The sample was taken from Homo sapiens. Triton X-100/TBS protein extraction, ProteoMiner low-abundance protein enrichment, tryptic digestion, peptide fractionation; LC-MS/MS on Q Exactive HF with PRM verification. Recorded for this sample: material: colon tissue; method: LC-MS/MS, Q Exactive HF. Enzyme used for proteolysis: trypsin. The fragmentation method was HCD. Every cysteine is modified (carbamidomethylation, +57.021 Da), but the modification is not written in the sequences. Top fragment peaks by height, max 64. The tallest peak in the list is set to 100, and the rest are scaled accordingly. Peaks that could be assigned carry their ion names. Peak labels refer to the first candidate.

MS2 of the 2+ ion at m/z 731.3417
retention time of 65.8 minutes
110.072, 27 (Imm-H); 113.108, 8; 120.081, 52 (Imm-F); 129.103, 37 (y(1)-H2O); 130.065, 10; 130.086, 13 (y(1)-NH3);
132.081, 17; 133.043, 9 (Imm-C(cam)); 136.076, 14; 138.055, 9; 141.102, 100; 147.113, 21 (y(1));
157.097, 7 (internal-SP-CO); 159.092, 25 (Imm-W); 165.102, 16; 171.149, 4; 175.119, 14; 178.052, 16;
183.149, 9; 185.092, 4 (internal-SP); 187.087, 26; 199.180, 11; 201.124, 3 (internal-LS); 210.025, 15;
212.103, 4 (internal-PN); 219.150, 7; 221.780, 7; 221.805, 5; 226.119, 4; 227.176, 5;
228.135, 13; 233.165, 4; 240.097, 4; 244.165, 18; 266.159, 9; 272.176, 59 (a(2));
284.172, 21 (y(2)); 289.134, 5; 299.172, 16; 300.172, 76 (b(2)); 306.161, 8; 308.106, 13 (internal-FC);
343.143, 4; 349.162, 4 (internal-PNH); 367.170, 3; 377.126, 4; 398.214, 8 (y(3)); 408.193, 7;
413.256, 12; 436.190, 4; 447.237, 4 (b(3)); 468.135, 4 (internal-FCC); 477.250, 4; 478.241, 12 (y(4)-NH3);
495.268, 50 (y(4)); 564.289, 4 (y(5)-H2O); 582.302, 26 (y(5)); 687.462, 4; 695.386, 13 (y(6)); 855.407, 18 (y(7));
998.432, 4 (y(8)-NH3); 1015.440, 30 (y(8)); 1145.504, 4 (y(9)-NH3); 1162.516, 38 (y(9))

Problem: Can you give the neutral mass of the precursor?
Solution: Evaluating 2 × (m/z − 1.00728) gives 1460.669 Da.

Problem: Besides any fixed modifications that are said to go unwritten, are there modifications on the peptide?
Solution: None.

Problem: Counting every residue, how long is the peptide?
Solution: 11 amino acid residues.

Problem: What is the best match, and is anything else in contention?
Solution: LWFCCLSPNHK 99%